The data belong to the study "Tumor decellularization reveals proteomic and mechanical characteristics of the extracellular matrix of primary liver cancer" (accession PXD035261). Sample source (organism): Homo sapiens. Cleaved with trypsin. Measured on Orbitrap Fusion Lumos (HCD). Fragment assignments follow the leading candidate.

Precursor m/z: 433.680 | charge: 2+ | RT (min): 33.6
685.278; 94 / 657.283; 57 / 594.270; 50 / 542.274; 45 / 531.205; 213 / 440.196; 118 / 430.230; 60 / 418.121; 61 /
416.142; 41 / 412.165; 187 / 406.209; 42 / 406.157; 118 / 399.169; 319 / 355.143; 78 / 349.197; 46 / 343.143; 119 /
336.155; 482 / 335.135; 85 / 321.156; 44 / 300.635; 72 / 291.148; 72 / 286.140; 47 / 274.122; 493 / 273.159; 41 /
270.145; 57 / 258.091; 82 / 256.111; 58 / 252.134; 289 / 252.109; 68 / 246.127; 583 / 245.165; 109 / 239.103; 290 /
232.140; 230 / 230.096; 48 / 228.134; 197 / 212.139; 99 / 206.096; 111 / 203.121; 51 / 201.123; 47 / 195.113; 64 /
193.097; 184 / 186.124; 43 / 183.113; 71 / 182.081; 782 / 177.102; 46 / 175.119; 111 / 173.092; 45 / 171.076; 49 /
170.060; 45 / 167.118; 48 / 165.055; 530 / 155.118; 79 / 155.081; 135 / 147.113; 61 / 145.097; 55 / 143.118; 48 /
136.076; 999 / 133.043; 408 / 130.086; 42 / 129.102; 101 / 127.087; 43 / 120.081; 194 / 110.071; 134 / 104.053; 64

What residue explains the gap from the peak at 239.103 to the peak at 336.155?
A gap of 97.052 fits proline (P), residue mass 97.053.

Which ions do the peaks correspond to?
immonium Y 136.08; y(1) 182.08; a(2) 246.13; b(2) 274.12; y(3) 336.16; a(1) 133.04; y(2) 239.10; internal PPG 252.13; b(4) 531.21; internal C[+57.0215]PPG 412.17; internal PG 155.08; a(3) 406.16; b(6) 685.28; internal C[+57.0215]P 258.09; internal C[+57.0215]PP 355.14; internal PP 195.11; b(2)-H2O 256.11; a(6) 657.28; internal PP-CO 167.12; internal C[+57.0215]P-CO 230.10; internal PG-CO 127.09; b(3)-H2O 416.14

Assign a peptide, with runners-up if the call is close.
C[+57.0215]IC[+57.0215]PPGY (probable)

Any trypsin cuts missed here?
Missed sites: 0.